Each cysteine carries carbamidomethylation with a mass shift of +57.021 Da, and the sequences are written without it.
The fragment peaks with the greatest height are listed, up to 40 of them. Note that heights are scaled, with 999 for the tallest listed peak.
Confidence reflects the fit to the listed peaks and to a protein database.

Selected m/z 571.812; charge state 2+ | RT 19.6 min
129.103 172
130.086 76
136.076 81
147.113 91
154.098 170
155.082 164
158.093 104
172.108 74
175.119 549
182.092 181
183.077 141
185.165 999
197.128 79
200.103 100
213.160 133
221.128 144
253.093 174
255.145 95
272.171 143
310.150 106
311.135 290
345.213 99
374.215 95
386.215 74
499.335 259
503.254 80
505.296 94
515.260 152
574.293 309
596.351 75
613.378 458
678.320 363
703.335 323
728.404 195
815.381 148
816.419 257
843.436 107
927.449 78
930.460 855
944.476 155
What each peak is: 158.093 y1-NH3, 175.119 y1, 185.165 a2, 197.128 int(PV), 213.160 b2, 499.335 y4, 596.351 y5-NH3, 613.378 y5, 728.404 y6, 843.436 y7, 930.460 y8
Peptide candidates:
  VISDDNPVKR [0.99]
Elemental formula: C48H83N15O17
Calculated mass: 1141.6091 Da
Backbone bonds with an ion: 6 of 9
Species: Proteus mirabilis
Residues the ladder does not order: V1-I2, P7-K9
Probable co-eluting peptide: QAQLEAEQAR [z=2] - 200.103 b2, 374.215 y3, 503.254 y4, 574.293 y5, 703.335 y6, 816.419 y7, 944.476 y8

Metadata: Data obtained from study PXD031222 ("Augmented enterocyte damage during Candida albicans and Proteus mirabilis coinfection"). Organisms in this study: Candida albicans and Proteus mirabilis HI4320. Experimental condition: strain: HI4320; medium: KBM cell culture medium; treatment: none (unconditioned medium); time: 5 h. Proteins were cut into peptides with trypsin. MS/MS acquired on Q Exactive HF.